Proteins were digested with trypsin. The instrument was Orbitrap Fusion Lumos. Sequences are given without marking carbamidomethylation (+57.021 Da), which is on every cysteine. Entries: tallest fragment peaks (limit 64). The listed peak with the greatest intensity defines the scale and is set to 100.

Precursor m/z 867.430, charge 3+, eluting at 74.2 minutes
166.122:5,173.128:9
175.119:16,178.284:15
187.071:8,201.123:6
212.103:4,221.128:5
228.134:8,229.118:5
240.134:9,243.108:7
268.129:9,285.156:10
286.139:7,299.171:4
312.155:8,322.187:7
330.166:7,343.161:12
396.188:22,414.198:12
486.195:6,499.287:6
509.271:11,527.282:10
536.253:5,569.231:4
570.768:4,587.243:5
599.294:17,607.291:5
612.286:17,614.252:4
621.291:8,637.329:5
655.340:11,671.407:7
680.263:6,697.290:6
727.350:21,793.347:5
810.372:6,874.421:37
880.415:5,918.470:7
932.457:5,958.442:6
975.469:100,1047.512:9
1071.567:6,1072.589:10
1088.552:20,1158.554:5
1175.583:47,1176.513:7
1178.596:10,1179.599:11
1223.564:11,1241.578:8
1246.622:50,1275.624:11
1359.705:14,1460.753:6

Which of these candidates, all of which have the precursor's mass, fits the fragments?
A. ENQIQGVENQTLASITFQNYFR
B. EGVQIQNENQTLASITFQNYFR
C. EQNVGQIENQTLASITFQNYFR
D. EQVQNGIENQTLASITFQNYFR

(B)

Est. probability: 0.99
Identified fragments:
| m/z | ion |
|---|---|
| 175.119 | y1 |
| 322.187 | y2 |
| 599.294 | y4 |
| 727.350 | y5 |
| 874.421 | y6 |
| 975.469 | y7 |
| 1088.552 | y8 |
| 1175.583 | y9 |
| 1246.622 | y10 |
| 1359.705 | y11 |
| 1460.753 | y12 |
| 187.071 | b2 |
| 286.139 | b3 |
| 414.198 | b4 |
| 527.282 | b5 |
| 655.340 | b6 |
| 1241.578 | b11 |
| 958.442 | y7-NH3 |
| 1158.554 | y9-NH3 |
| 268.129 | b3-H2O |
| 396.188 | b4-H2O |
| 509.271 | b5-H2O |
| 637.329 | b6-H2O |
| 880.415 | b8-H2O |
| 1223.564 | b11-H2O |
| 499.287 | a5 |
| 173.128 | internal SI-CO |
| 201.123 | internal SI |
| 228.134 | internal VQ |
| 243.108 | internal QN |
| 285.156 | internal GVQ |
| 486.195 | internal QNEN |